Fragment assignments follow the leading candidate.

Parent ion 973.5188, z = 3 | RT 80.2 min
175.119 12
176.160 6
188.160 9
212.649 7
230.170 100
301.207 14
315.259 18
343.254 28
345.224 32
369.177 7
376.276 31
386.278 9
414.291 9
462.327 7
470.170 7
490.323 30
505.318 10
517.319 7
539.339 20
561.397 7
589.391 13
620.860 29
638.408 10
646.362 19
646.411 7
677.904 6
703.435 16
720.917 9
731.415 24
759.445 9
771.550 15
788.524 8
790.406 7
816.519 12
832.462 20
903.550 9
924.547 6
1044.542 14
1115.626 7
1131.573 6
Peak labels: y1 = 175.119 | y3 = 345.224 | y8 = 790.406 | b1 = 301.207 | b2 = 414.291 | b3 = 771.550 | b3++ = 386.278 | b7++ = 620.860 | b9++ = 720.917 | internal PPC[+57.0215]D = 470.170 | whole tag = 230.170
Candidate sequences:
1. [+229.1629]-ALK[+229.1629]PPC[+57.0215]DLSMQSVEIAGTTDGIR via the M+1 peak (tentative)
2. [+229.1629]-ALK[+229.1629]PPC[+57.0215]DLSMQ[+0.9840]SVEIAGTTDGIR (tentative)
Protein match: Long-chain-fatty-acid--CoA ligase 1 (Acsl1, P41216); Protein positions: 50-72; Organism: Mus musculus

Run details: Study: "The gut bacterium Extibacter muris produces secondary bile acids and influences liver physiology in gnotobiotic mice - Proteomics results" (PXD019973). Species sampled: Mus musculus. Sample conditions: material: liver. Proteins were cut into peptides with trypsin. The spectra were recorded on Q Exactive HF.